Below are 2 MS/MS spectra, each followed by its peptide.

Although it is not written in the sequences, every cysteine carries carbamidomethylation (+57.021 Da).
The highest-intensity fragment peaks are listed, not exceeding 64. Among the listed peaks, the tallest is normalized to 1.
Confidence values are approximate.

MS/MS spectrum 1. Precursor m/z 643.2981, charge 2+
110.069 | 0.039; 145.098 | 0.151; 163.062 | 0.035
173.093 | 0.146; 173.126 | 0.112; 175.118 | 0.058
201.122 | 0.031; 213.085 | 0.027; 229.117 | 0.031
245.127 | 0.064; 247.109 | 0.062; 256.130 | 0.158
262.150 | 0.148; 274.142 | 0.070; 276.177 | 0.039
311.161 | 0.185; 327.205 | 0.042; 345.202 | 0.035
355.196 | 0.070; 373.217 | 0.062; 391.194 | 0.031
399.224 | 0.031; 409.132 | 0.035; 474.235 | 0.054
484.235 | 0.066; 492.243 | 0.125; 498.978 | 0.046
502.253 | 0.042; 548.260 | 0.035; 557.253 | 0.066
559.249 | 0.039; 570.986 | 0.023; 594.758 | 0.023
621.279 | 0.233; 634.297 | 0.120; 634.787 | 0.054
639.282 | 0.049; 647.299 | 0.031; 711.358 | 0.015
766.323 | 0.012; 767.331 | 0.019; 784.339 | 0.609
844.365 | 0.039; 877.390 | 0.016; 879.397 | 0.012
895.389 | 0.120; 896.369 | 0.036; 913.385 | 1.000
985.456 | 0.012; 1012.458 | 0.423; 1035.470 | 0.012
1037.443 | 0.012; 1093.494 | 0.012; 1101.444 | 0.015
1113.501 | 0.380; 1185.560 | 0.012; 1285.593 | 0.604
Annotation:
- y1 +R, 175.12
- y2 +S, 262.15
- y3 +E, 391.19
- y4 +T, 492.24
- y5 +E, 621.28
- y6 +Y, 784.34
- y7 +E, 913.39
- y8 +V, 1012.46
- y9 +T, 1113.50
- y9++, 557.25
- b2 +TA, 173.09
- b3 +T, 274.14
- b5 +VE, 502.25
- b8 +YET, 895.39
- y2-NH3, 245.13
- y4-H2O, 474.24
- y6-H2O, 766.32
- y6-NH3, 767.33
- y7-NH3, 896.37
- y9-H2O++, 548.26
- b3-H2O, 256.13
- b4-H2O, 355.20
- b5-H2O, 484.24
- b6-H2O, 647.30
- b8-H2O, 877.39
- a2, 145.10
- p-H2O++, 634.30
- p-NH3++, 634.79
- p, 1285.59
- internal TV-CO, 173.13
- internal TV, 201.12
- internal VE, 229.12
Assignment: TATVEYETESR
Confidence in the match: almost certain

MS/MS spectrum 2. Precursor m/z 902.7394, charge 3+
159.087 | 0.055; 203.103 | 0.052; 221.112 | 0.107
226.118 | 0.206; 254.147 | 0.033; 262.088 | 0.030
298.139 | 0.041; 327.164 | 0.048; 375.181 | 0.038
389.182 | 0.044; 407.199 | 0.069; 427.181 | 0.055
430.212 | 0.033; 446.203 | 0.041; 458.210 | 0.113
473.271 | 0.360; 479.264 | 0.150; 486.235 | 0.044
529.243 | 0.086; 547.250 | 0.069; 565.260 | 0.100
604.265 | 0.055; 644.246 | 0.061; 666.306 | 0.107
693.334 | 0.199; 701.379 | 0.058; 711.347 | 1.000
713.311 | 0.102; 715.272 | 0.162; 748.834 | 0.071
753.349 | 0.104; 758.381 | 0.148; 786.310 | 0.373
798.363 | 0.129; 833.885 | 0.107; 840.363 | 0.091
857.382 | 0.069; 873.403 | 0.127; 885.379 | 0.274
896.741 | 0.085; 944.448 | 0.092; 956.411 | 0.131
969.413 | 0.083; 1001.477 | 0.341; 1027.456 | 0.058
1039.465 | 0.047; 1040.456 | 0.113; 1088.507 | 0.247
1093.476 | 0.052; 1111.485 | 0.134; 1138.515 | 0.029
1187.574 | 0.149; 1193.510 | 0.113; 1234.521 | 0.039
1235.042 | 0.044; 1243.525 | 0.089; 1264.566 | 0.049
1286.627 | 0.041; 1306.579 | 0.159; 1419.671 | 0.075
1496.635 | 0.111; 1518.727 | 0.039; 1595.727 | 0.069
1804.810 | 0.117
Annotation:
- y2 +TT, 221.11
- y3 +W, 407.20
- y5 +GT, 565.26
- y6 +T, 666.31
- y7 +S, 753.35
- y8 +S, 840.36
- y9 +E, 969.41
- y10 +A, 1040.46
- y11 +A, 1111.49
- b4, 458.21
- b7 +PGV, 711.35
- b15, 1496.64
- b16 +V, 1595.73
- y2-H2O, 203.10
- y3-H2O, 389.18
- y5-H2O, 547.25
- y11-H2O, 1093.48
- b7-H2O, 693.33
- a4, 430.21
- p-H2O+++, 896.74
- internal PGV, 254.15
- internal PAE, 298.14
- internal TPQ, 327.16
- internal PAEE, 427.18
- internal TGTW, 446.20
Assignment: MTPQPGVPAEECGAAVAAESSTGTWTT
Confidence in the match: highly likely

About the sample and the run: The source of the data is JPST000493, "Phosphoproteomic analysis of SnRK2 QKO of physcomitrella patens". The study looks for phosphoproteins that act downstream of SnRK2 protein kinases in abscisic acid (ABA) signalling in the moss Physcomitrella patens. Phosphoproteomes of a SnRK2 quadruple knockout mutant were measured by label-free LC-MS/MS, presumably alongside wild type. Phosphopeptide analysis by LC-MS/MS on a TripleTOF 5600; identification with Mascot and label-free quantification with Skyline. Sample details: organism: Physcomitrella patens. The enzyme used for digestion was trypsin. Instrument | TripleTOF 5600.